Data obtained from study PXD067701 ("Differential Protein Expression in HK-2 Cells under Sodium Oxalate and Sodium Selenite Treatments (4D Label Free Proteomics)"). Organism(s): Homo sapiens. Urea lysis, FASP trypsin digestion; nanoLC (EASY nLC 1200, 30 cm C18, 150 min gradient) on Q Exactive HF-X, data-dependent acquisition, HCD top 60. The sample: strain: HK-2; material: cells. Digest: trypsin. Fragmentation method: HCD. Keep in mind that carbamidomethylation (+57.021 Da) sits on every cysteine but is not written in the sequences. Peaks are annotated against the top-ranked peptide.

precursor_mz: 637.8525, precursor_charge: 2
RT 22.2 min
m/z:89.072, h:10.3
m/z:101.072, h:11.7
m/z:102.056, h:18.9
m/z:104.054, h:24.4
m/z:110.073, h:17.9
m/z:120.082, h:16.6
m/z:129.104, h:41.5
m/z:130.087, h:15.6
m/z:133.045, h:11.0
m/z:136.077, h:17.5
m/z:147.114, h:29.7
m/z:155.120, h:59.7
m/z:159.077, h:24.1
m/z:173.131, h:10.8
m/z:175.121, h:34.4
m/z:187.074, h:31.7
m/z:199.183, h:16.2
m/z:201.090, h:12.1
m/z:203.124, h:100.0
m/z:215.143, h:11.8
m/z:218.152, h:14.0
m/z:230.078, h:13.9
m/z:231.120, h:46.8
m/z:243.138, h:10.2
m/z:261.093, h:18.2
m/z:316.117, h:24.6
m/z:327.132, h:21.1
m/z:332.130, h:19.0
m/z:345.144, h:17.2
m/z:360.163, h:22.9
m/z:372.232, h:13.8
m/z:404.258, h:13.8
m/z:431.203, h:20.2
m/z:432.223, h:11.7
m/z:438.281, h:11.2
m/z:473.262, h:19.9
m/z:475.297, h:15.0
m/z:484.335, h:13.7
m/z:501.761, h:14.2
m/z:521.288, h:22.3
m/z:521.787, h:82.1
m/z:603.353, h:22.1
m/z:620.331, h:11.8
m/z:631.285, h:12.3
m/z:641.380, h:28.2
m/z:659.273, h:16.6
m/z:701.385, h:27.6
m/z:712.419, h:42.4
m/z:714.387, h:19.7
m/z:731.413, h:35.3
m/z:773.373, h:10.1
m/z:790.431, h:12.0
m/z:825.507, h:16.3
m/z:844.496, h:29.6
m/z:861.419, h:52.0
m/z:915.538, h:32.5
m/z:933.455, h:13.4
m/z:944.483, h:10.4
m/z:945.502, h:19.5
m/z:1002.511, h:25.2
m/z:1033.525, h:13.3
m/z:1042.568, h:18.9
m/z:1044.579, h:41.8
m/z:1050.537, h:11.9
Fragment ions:
* 147.11 = y1 +K
* 218.15 = y2 +A
* 404.26 = y4 +SV
* 475.30 = y5 +A
* 603.35 = y6 +Q
* 731.41 = y7 +Q
* 844.50 = y8 +I
* 915.54 = y9 +A
* 1044.58 = y10 +E
* 231.12 = b2 +VM
* 360.16 = b3 +E
* 431.20 = b4 +A
* 129.10 = y1-H2O
* 130.09 = y1-NH3
* 714.39 = y7-NH3
* 203.12 = a2
* 332.13 = int MEA
* 101.07 = imm. Q
* 102.06 = imm. E
* 104.05 = imm. M
Best hit: VMEAIQQASVAK (99%)
Modified residues: none
Molecular formula: C54H95N15O18S
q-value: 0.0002
From protein: Polyribonucleotide nucleotidyltransferase 1, mitochondrial (PNPT1, Q8TCS8)
Organism: Homo sapiens
Peptide ends: one end was not made by the enzyme
Residues whose order the peaks leave open: V1-M2, S9-V10